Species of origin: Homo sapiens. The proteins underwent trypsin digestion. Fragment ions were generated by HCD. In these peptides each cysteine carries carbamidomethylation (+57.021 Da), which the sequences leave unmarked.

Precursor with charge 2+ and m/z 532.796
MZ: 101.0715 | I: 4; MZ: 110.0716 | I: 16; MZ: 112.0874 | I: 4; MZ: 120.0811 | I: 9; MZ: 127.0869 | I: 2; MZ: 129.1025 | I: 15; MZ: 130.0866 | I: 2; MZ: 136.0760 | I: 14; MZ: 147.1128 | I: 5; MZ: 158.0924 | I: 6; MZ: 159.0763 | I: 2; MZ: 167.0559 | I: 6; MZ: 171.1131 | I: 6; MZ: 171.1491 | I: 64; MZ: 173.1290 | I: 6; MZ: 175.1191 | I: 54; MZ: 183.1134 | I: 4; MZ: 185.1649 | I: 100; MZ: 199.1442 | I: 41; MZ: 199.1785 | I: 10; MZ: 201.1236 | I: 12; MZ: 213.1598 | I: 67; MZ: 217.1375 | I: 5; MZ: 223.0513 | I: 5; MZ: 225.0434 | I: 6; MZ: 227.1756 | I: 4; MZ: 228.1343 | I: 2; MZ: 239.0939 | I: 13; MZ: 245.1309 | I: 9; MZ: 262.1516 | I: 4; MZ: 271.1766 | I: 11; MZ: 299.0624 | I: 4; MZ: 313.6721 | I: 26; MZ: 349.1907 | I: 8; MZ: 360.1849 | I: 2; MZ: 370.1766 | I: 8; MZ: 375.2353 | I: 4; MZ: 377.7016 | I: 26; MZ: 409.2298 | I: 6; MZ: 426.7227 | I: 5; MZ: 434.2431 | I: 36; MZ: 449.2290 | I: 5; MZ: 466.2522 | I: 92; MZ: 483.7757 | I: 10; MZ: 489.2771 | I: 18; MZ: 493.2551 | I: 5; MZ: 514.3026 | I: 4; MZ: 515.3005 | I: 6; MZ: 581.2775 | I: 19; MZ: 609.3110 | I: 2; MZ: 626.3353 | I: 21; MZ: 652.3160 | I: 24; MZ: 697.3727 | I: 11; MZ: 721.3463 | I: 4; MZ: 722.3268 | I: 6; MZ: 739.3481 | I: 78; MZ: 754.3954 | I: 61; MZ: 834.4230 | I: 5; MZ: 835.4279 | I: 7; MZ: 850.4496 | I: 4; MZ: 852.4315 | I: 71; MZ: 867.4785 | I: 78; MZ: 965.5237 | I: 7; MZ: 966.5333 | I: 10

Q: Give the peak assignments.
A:
175.1191  y1
409.2298  y3
466.2522  y4
581.2775  y5
652.3160  y6
739.3481  y7
370.1766  y7(2+)
852.4315  y8
426.7227  y8(2+)
965.5237  y9
213.1598  b2
158.0924  y1-17
449.2290  y4-17
722.3268  y7-17
834.4230  y8-18
185.1649  a2
159.0763  int. SA
173.1290  int. LS-28
183.1134  int. LS-18
199.1785  int. LL-28
201.1236  int. LS
227.1756  int. LL
110.0716  immonium H
112.0874  immonium R-17

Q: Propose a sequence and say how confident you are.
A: VLLSADGPHR
Certainty: 99%
Close rivals: none in contention
Apparently also in the isolation window: VVLGAHNLSR (2+), giving b2 199.1442, y2 262.1516, y3 375.2353, y4 489.2771, y5 626.3353, y6 697.3727, y7 754.3954, y8 867.4785